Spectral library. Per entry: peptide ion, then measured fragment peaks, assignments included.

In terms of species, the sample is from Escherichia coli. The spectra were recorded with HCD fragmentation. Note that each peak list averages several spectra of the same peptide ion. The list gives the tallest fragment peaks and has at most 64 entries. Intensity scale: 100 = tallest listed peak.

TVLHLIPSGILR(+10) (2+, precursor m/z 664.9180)
90.09 8
92.56 5
93.04 6
101.07 15
102.06 5
110.07 100 immonium H
120.08 23
129.10 25
130.09 4
131.08 6
136.08 18
137.12 7
141.10 4
143.12 5 GI-CO internal
147.11 5
155.08 6
159.08 7
159.09 3
166.06 9
167.10 5
169.10 4
169.13 7
171.11 5 GI internal
173.13 45 a(2)
175.12 8
178.13 8
183.11 4 b(2)-H2O
183.15 5
185.09 7 PS internal
185.13 28 y(1)
197.13 5
199.18 12
201.12 30 b(2)
212.10 6
215.14 5
223.15 30
224.10 5 PSG-H2O internal
226.12 4
229.12 4
233.13 5
234.12 8
242.11 11 PSG internal
242.15 5
252.15 7
280.19 6
312.15 5
327.20 17
346.22 19
365.24 6
423.27 11 a(4)
440.29 7
451.27 17 b(4)
536.35 4 a(5)
564.35 7 b(5)
589.37 4
634.38 14
651.40 4
652.40 68 y(6)
747.47 4
765.48 43 y(7)
878.57 45 y(8)
1015.63 14 y(9)
1044.58 11
1128.71 5 y(10)
Reliability: 0.99

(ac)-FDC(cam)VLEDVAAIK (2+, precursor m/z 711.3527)
120.08 32 immonium F
129.10 18 y(1)-H2O
133.04 26 immonium C(cam)
136.08 20
147.11 20 y(1)
162.09 54 a(1)
232.11 15
260.20 10 y(2)
277.12 19 a(2)
287.10 21 b(2)-H2O
303.45 62
305.11 37 b(2)
322.14 12
331.23 16 y(3)
374.13 53
402.27 17 y(4)
437.15 13 a(3)
455.21 13
465.14 57 b(3)
473.20 26
501.34 15 y(5)
564.21 13 b(4)
599.30 14
616.36 16 y(6)
682.35 19
745.41 46 y(7)
858.50 100 y(8)
898.54 23
957.56 39 y(9)
1117.59 31 y(10)
Reliability: 0.99